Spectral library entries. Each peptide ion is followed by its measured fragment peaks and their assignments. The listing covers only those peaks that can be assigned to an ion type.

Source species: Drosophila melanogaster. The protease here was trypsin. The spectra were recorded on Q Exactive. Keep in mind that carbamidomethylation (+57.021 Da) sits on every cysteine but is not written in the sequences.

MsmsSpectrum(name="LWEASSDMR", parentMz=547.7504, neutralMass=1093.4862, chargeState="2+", mzs=[981.405, 795.332, 777.324, 666.288, 595.248, 316.130, 306.160, 300.171, 272.176, 175.119, 159.092, 102.056, 86.097, 84.045], intensities=[86, 913, 106, 397, 173, 68, 422, 291, 390, 175, 159, 89, 1000, 90], assignment=["y8+", "y7+", "y7-H2O+", "y6+", "y5+", "int. WE", "y2+", "b2+", "a2+", "y1+", "W immonium", "E immonium", "L/I immonium", "E-H2O immonium"])
ID confidence: 0.99

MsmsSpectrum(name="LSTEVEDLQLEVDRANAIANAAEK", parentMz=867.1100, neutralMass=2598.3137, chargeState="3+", mzs=[1200.107, 1149.579, 1140.566, 1128.612, 1085.059, 1076.541, 1035.524, 1026.522, 971.003, 913.490, 856.948, 848.440, 792.914, 736.376, 716.391, 671.855, 603.307, 532.272, 431.213, 418.228, 417.197, 413.201, 347.191, 330.165, 318.128, 300.119, 284.159, 276.155, 258.144, 231.097, 229.117, 213.087, 203.102, 201.122], intensities=[228, 255, 90, 101, 768, 65, 1000, 124, 509, 312, 276, 106, 251, 192, 90, 70, 208, 102, 116, 76, 68, 119, 96, 79, 89, 99, 192, 83, 75, 256, 87, 122, 99, 211], assignment=["y22++", "y21++", "y21-H2O++", "y11+", "y20++", "y20-NH3++", "y19++", "y19-H2O++", "y18++", "y17++", "y16++", "y16-NH3++", "y15++", "y14++", "y7+", "y13++", "y6+", "y5+", "b4+", "y4+", "int. STEV", "b4-H2O+", "y3+", "y3-NH3+", "int. STE", "int. STE-H2O", "b3-H2O+", "y2+", "y2-H2O+", "int. TE", "int. EV", "int. TE-H2O", "int. TE-CO", "b2+"])
ID confidence: 0.99

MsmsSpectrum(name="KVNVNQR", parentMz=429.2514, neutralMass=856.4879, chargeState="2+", mzs=[729.401, 630.333, 613.307, 516.289, 420.739, 417.220, 400.193, 325.187, 228.171, 211.144, 210.161, 200.176, 175.119, 101.108, 84.081, 72.081], intensities=[216, 490, 29, 72, 170, 112, 30, 22, 53, 36, 41, 27, 65, 108, 1000, 70], assignment=["y6+", "y5+", "y5-NH3+", "y4+", "p-NH3++", "y3+", "y3-NH3+", "b3-NH3+", "b2+", "b2-NH3+", "b2-H2O+", "a2+", "y1+", "a1+", "K-NH3 immonium", "V immonium"])
ID confidence: 0.99

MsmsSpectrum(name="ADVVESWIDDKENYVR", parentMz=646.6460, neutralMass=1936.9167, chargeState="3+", mzs=[1151.565, 1038.485, 923.457, 826.899, 808.430, 777.364, 768.360, 712.842, 680.336, 669.326, 576.288, 286.139, 274.118, 258.144, 229.120, 201.122, 187.071, 175.119, 159.091, 159.076, 136.075], intensities=[517, 1000, 426, 650, 384, 645, 374, 638, 231, 286, 164, 646, 215, 260, 229, 195, 363, 305, 469, 228, 206], assignment=["y9+", "y8+", "y7+", "y13++", "y6+", "y12++", "y12-H2O++", "y11++", "y5+", "y10++", "y9++", "b3+", "int. SW", "a3+", "int. VE", "int. VE-CO", "b2+", "y1+", "W immonium", "a2+", "Y immonium"])
ID confidence: 0.99

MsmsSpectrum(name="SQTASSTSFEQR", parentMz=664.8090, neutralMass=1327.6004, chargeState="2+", mzs=[1113.517, 1095.511, 1012.467, 941.429, 854.401, 767.367, 579.287, 370.172, 317.145, 303.175, 300.118, 299.134, 216.098, 199.071, 175.119, 101.071], intensities=[1000, 68, 516, 785, 319, 229, 69, 70, 239, 212, 61, 164, 657, 85, 150, 84], assignment=["y10+", "y10-H2O+", "y9+", "y8+", "y7+", "y6+", "y4+", "b4-H2O+", "b3+", "y2+", "b3-NH3+", "b3-H2O+", "b2+", "b2-NH3+", "y1+", "Q immonium"])
ID confidence: 0.99